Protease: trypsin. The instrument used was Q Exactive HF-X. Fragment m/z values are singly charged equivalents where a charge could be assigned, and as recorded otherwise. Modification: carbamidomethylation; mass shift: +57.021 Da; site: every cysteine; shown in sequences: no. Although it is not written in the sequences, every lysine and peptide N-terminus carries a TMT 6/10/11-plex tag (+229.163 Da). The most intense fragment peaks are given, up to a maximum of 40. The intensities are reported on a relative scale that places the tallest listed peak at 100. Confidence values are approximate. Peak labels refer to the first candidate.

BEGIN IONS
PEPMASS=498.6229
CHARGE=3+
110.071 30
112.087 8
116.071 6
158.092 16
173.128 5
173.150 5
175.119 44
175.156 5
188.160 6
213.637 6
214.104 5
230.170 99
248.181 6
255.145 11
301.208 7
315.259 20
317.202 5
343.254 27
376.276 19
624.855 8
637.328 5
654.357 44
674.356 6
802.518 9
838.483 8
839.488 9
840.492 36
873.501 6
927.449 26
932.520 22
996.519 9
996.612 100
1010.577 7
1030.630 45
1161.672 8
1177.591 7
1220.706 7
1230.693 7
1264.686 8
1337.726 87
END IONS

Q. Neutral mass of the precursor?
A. By the relation M = (m/z − 1.00728) × 3, M is 1492.847 Da.

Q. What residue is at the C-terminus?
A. It is arginine (R).

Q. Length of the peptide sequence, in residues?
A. Length: 9 residues.

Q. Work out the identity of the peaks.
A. 175.12 y1 +R; 317.20 b1 +S; 802.52 b3 +QK; 1030.63 b5 +LD; 1161.67 b6 +M; 624.86 b7++ +S; 158.09 y1-NH3; 1230.69 b7-H2O; 112.09 immonium R-NH3; 230.17 cleaved tag

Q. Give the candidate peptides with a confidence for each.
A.
1) SQKLDMSAR (99%)

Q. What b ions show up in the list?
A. b1, b3, b5, b6 and b7.